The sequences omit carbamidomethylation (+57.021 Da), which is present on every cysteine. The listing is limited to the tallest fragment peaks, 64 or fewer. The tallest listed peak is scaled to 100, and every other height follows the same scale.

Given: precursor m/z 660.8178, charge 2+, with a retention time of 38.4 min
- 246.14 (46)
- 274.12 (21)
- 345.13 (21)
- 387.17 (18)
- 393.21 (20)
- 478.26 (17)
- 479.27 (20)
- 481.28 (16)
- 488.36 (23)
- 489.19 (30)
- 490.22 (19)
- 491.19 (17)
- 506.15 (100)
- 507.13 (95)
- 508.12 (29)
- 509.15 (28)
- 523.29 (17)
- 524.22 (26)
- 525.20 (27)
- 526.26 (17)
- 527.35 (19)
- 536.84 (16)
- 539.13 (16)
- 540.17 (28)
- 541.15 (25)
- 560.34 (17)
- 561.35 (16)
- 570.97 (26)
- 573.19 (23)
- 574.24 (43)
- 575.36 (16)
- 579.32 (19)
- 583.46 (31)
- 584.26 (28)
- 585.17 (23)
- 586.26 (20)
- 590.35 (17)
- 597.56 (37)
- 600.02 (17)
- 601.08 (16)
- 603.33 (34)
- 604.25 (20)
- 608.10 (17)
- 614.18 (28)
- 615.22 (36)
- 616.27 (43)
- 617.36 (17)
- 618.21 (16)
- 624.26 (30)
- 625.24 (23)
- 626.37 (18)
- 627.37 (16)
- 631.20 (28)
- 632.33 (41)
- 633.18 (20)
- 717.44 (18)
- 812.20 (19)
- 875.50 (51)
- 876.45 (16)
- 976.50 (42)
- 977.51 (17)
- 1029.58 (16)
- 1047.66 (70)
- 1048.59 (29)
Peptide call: CIATGTNPIDMK
Confidence: 99%
Modifications: only the fixed ones; Chemical formula: C54H93N15O19S2; Mass error: -0.2 ppm; Intensity explained: 28%; Bond coverage: 7 of 11; Neutral mass: 1319.621 Da
Explained peaks:
| m/z | ion |
|---|---|
| 393.21 | y3 |
| 506.15 | y4 |
| 603.33 | y5 |
| 717.44 | y6 |
| 875.50 | y8 |
| 976.50 | y9 |
| 1047.66 | y10 |
| 274.12 | b2 |
| 345.13 | b3 |
| 246.14 | a2 |
| 876.45 | y8 iso1 |
| 977.51 | y9 iso1 |
| 1048.59 | y10 iso1 |

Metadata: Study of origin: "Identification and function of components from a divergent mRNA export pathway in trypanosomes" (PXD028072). organism=Trypanosoma cruzi Dm28c. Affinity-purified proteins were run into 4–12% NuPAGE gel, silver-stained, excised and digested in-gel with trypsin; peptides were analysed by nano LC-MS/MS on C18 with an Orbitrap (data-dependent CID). Sample conditions: strain: Dm28c; genotype: wild type. Cleavage enzyme: trypsin. Measurements were performed with LTQ Orbitrap XL ETD as the instrument. Fragment masses are of low resolution, good to about 0.5 m/z.